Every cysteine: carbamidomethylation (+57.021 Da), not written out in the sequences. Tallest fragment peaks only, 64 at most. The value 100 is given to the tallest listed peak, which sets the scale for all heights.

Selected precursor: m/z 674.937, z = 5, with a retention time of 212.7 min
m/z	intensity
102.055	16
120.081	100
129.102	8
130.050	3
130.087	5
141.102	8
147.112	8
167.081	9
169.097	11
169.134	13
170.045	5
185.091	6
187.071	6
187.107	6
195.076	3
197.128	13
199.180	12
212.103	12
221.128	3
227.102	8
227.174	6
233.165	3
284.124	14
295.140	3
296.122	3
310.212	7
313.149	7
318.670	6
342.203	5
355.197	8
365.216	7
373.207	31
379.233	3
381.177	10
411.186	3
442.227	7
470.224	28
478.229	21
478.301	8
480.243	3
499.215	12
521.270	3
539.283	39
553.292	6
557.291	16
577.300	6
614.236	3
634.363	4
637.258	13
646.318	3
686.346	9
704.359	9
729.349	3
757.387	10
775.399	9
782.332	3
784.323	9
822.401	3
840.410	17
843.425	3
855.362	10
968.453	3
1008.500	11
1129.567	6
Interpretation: ILDPNTGEPAPVLSSPPPADVSTFLAFPS[Phospho]PEK
Conf.: 90%
Modifications: phosphorylation on S29 | Monoisotopic mass: 3369.6422 Da | Share of listed intensity explained: 85% | Bond coverage: 11 of 31 | Protein: Ran GTPase-activating protein 1 (RANGAP1, P46060) | Location: 414-445
Peak annotations: {"imm E": 102.055, "imm F": 120.081, "y1-H2O": 129.102, "y1-NH3": 130.087, "internal PA-CO": 141.102, "y1": 147.112, "internal SP-H2O": 167.081, "internal PA": 169.097, "internal PV-CO": 169.134, "internal SP": 185.091, "internal GE": 187.071, "y3++": 187.107, "internal PV": 197.128, "a2": 199.180, "internal PN": 212.103, "internal EP": 227.102, "b2": 227.174, "internal GEP": 284.124, "internal PNT-H2O": 295.140, "internal PVL": 310.212, "internal PNT": 313.149, "b3": 342.203, "y3-H2O": 355.197, "internal PAPV": 365.216, "y3": 373.207, "internal PPAD": 381.177, "y4-H3PO4": 442.227, "internal PADVS": 470.224, "internal PPPAD": 478.229, "internal PAPVL": 478.301, "internal PPADV": 480.243, "internal PNTGE": 499.215, "y5-H3PO4": 539.283, "b5": 553.292, "internal PPPADV": 577.300, "y5": 637.258, "y6-H3PO4": 686.346, "y7-H3PO4": 757.387, "y6": 784.323, "b8-H2O": 822.401, "b8": 840.410, "y7": 855.362, "y8": 968.453, "b10": 1008.500}

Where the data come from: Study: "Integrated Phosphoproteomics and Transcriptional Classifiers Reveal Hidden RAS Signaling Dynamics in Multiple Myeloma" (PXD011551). Sample source (organism): Homo sapiens. Sample conditions: health: multiple myeloma; strain: MM.1S; extract: phosphopeptide enrichment (Fe3+-IMAC). Enzyme: trypsin. Instrument = Q Exactive Plus; fragmentation = HCD.